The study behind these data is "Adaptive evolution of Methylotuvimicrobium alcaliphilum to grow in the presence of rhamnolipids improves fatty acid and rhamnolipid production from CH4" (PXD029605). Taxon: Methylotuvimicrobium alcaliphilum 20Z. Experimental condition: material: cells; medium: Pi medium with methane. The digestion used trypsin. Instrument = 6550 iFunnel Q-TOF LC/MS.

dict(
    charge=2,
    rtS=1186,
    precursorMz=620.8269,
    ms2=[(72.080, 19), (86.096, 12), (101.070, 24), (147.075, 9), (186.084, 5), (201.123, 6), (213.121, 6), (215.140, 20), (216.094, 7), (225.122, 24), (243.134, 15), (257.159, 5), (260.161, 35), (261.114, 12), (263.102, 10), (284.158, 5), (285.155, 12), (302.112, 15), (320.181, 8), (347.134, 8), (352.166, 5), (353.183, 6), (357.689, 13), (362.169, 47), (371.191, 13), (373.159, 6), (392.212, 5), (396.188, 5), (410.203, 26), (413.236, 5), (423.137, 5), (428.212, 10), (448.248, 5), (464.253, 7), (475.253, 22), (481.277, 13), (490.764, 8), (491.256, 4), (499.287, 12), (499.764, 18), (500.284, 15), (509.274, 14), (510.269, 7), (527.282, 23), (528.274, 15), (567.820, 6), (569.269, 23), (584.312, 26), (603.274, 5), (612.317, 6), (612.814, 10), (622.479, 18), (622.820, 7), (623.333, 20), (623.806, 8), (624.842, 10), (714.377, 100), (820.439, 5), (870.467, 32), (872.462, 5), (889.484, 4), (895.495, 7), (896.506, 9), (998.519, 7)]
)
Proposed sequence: EIQGVPEELAR, 55%; alternatively anything else, 45%
Measured neutral mass: 1239.639 Da
Ion assignments: imm V 72.080, imm L/I 86.096, imm Q 101.070, a2 215.140, b2-H2O 225.122, b2 243.134, internal-QGV 285.155, b3-H2O 353.183, y6++ 357.689, b3 371.191, b4-H2O 410.203, b4 428.212, y9-H2O++ 490.764, y9-NH3++ 491.256, a5 499.287, y9++ 499.764, b5-H2O 509.274, b5 527.282, precursor-NH3++ 612.317, y6 714.377, y8 870.467, y9 998.519